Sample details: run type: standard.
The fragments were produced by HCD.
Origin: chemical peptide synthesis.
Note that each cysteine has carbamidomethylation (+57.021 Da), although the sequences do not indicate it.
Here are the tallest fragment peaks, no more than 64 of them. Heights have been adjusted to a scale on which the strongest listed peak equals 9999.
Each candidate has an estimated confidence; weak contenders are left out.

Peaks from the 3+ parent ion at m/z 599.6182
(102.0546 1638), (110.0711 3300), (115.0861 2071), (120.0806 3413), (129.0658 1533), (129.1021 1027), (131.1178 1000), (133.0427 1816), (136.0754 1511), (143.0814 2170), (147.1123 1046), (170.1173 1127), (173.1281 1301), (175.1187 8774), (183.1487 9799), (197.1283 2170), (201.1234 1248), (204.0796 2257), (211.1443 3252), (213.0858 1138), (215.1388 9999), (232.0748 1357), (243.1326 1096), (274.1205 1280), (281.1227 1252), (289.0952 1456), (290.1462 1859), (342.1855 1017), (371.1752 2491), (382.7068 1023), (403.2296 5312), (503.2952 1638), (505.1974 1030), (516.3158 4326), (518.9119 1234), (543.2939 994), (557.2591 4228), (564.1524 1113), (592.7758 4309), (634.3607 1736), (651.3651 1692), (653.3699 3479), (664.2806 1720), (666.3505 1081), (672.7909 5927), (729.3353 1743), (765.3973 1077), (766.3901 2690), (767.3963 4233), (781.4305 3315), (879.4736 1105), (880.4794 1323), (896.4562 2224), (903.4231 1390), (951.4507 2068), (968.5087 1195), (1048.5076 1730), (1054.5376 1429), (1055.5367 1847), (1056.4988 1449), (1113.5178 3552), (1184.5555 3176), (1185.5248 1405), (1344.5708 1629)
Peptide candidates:
1) EIPLCAGCDQHILDR | 0.99
Calculated monoisotopic mass: 1795.8345 Da
Share of listed intensity explained: 66%
Bond coverage: 13 of 14
Observed mass: 1795.833 Da
Residues whose order the peaks leave open: E1-I2
Peaks accounted for: 175.1187 -> y1 +R, 290.1462 -> y2 +D, 403.2296 -> y3 +L, 516.3158 -> y4 +I, 653.3699 -> y5 +H, 781.4305 -> y6 +Q, 896.4562 -> y7 +D, 1056.4988 -> y8 +C, 1113.5178 -> y9 +G, 557.2591 -> y9++, 1184.5555 -> y10 +A, 592.7758 -> y10++, 1344.5708 -> y11 +C, 672.7909 -> y11++, 729.3353 -> y12++ +L, 518.9119 -> y13+++ +P, 243.1326 -> b2 +EI, 382.7068 -> y6-NH3++, 664.2806 -> y11-NH3++, 102.0546 -> a1, 215.1388 -> a2, 129.0658 -> internal AG, 183.1487 -> internal IP-CO, 204.0796 -> internal CA-CO, 211.1443 -> internal IP, 232.0748 -> internal CA, 274.1205 -> internal LC, 289.0952 -> internal CAG, 371.1752 -> internal PLC, 110.0711 -> Imm-H, 133.0427 -> Imm-C(cam)